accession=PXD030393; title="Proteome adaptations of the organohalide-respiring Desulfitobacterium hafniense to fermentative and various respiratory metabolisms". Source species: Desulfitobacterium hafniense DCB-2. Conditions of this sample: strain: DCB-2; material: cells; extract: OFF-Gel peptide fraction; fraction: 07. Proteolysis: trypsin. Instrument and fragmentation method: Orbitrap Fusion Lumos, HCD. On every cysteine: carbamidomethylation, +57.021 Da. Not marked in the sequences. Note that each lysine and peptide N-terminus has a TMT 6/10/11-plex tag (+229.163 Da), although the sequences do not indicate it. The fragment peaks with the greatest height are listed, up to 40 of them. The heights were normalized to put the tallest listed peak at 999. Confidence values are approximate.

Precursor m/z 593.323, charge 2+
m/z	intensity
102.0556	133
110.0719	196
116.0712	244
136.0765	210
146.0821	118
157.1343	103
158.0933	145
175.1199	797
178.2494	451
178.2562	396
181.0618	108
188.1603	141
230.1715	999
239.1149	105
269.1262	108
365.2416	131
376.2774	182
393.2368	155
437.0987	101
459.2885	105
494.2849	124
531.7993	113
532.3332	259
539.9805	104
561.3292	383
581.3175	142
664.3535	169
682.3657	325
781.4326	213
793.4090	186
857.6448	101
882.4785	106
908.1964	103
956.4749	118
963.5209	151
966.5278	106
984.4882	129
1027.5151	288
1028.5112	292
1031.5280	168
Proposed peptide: YTSTVTER
Estimated confidence: very strong, 99%
Mods: only the fixed ones
Formula: C48[13C]4H85N12[15N]O18
Explained intensity: 45%
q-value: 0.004
Measured neutral mass: 1184.631 Da
Order not shown by the fragments: none
Assigned peaks:
102.0556	133	E immonium
110.0719	196	unassigned
116.0712	244	unassigned
136.0765	210	Y immonium
146.0821	118	unassigned
157.1343	103	unassigned
158.0933	145	y1-NH3
175.1199	797	y1
178.2494	451	unassigned
178.2562	396	unassigned
181.0618	108	unassigned
188.1603	141	unassigned
230.1715	999	tag ion
239.1149	105	unassigned
269.1262	108	unassigned
365.2416	131	a1
376.2774	182	unassigned
393.2368	155	b1
437.0987	101	unassigned
459.2885	105	unassigned
494.2849	124	b2
531.7993	113	unassigned
532.3332	259	unassigned
539.9805	104	unassigned
561.3292	383	unassigned
581.3175	142	b3
664.3535	169	b4-H2O
682.3657	325	b4
781.4326	213	b5
793.4090	186	y7
857.6448	101	unassigned
882.4785	106	b6
908.1964	103	unassigned
956.4749	118	unassigned
963.5209	151	unassigned
966.5278	106	unassigned
984.4882	129	unassigned
1027.5151	288	unassigned
1028.5112	292	unassigned
1031.5280	168	unassigned